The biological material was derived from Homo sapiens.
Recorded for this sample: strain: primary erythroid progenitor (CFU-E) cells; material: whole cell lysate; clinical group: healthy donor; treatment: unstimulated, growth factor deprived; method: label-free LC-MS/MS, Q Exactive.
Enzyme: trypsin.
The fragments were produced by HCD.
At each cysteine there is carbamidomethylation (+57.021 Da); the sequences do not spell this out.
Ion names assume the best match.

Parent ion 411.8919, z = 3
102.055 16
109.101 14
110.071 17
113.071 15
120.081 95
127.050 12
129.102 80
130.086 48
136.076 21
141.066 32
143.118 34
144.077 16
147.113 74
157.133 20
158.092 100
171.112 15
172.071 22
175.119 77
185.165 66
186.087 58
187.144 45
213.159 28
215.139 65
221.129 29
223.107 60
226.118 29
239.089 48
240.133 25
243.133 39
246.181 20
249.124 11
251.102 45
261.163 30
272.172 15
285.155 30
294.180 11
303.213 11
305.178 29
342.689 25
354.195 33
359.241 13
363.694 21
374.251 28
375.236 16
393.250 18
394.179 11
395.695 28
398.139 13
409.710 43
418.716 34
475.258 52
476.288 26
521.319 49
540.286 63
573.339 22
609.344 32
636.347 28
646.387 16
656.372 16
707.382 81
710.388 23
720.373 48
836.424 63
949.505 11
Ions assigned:
mz,ion
175.119,y1
303.213,y2
374.251,y3
521.319,y4
261.163,y4++
636.347,y5
707.382,y6
354.195,y6++
836.424,y7
418.716,y7++
949.505,y8
475.258,y8++
186.087,b2
285.155,b3
409.710,y7-H2O++
158.092,a2
102.055,imm(E)
120.081,imm(F)
Interpretation: NAVLEADFAKR (99%)
Mods: none | Formula: C54H88N16O17 | Mass error: +2.1 ppm | Explained intensity: 38% | Backbone bonds with an ion: 9 of 10 | Source protein: Proteasome subunit beta type-7 (PSMB7, Q99436) | Order not fixed by the main ion series: N1-A2